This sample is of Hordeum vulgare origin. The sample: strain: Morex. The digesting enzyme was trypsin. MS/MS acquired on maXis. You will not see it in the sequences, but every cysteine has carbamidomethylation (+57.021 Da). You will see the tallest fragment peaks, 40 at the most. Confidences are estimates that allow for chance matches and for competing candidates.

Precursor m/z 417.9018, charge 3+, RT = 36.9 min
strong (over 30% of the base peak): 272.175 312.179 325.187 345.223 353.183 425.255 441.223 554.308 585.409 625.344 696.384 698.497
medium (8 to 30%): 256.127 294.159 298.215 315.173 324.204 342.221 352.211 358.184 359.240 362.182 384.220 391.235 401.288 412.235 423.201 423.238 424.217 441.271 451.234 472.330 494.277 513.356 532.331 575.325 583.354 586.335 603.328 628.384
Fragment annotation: y2 +HR 312.179, y3 +E 441.223, y4 +I 554.308, y5 +A 625.344, y6 +A 696.384, internal AIEH 451.234
Leading candidate: SVQGAIAAIEHR (90%)
Modified residues: none; Molecular formula: C53H90N18O17; Theoretical neutral mass: 1250.6731 Da; Precursor error: +8.3 ppm; Share of listed intensity explained: 34%; Bond coverage: 5 of 11; Neutral mass: 1250.684 Da; Residues whose order the peaks leave open: S1-I6, H11-R12